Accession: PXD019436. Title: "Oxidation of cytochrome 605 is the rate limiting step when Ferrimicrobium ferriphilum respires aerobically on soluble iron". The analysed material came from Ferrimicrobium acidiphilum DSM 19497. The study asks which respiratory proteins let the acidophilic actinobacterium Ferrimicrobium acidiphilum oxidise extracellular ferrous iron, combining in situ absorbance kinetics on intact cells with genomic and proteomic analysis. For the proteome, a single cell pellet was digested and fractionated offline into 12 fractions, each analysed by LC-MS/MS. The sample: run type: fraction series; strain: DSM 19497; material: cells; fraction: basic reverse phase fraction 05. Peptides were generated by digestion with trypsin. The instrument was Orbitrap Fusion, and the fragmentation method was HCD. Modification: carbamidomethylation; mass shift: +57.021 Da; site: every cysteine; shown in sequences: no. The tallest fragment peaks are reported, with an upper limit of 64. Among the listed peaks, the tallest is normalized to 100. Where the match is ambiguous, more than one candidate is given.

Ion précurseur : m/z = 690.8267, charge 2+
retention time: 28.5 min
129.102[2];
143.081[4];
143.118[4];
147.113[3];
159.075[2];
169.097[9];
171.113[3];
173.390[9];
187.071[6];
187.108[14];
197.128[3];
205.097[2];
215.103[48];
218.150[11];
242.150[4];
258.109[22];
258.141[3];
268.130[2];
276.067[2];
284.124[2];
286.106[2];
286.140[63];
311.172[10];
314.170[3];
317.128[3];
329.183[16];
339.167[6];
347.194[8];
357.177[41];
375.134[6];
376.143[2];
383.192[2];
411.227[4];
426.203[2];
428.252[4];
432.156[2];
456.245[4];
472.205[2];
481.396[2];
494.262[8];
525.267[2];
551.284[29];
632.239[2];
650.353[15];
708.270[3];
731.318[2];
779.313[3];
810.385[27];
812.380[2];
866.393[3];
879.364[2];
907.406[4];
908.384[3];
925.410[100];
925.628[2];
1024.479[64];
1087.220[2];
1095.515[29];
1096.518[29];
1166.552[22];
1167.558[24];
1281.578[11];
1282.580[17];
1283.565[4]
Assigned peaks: 147.11 = y1 +K, 218.15 = y2 +A, 347.19 = y3 +E, 494.26 = y4 +F, 551.28 = y5 +G, 650.35 = y6 +V, 810.39 = y7 +C, 925.41 = y8 +D, 1024.48 = y9 +V, 1095.52 = y10 +A, 1166.55 = y11 +A, 1281.58 = y12 +D, 215.10 = b2 +VD, 286.14 = b3 +A, 357.18 = b4 +A, 456.25 = b5 +V, 129.10 = y1-H2O, 329.18 = y3-H2O, 907.41 = y8-H2O, 908.38 = y8-NH3, 268.13 = b3-H2O, 339.17 = b4-H2O, 187.11 = a2, 428.25 = a5, 143.08 = internal AA, 143.12 = internal AV-CO, 159.08 = internal DA-CO, 171.11 = internal AV, 187.07 = internal DA, 205.10 = internal GF, 242.15 = internal AAV, 258.11 = internal DAA, 276.07 = internal DC, 317.13 = internal CVG, 375.13 = internal VDC, 432.16 = internal DCVG, 1096.52 = y10+i, 1167.56 = y11+i
Potential peptides:
1. VDAAVDCVGFEAK, probability 0.99
Modified residues: only the fixed ones | Precursor mass error: -0.2 ppm | Intensity explained: 87% | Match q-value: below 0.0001 | From protein: Glutathione-independent formaldehyde dehydrogenase (fdhA, A0A0D8FW21) | Location: 265-277 | Precursor neutral mass: 1379.639 Da | Cleavage: one end was not made by the enzyme | Order taken from the database: none